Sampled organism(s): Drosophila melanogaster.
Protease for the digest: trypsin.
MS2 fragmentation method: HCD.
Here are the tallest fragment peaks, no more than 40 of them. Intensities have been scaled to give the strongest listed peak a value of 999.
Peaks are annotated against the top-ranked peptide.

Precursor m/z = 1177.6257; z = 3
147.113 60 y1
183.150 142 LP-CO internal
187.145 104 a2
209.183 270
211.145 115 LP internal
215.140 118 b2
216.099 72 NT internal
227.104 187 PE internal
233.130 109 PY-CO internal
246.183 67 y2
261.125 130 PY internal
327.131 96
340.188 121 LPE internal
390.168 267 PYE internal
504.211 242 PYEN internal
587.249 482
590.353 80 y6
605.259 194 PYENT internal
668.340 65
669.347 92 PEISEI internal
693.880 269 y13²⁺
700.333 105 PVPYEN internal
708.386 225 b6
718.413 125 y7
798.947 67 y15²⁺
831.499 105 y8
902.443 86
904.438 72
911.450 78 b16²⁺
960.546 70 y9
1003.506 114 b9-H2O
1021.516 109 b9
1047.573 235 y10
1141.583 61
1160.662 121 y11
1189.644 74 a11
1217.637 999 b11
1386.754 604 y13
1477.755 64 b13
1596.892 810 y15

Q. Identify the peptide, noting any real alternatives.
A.
  TIVAWHPDTPVPYENTLPLPEISEIQSSAVVK, probability 0.99

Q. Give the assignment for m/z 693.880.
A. m/z 693.880, ion y13²⁺, the last 13 residues (PEISEIQSSAVVK), charge 2+.

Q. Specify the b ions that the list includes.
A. b2, b6, b9, b11, b13 and b16.

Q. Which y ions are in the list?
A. y1, y2, y6, y7, y8, y9, y10, y11, y13 and y15.

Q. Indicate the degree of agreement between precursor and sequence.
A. Theoretical m/z = 1177.6188, thus error = +5.9 ppm.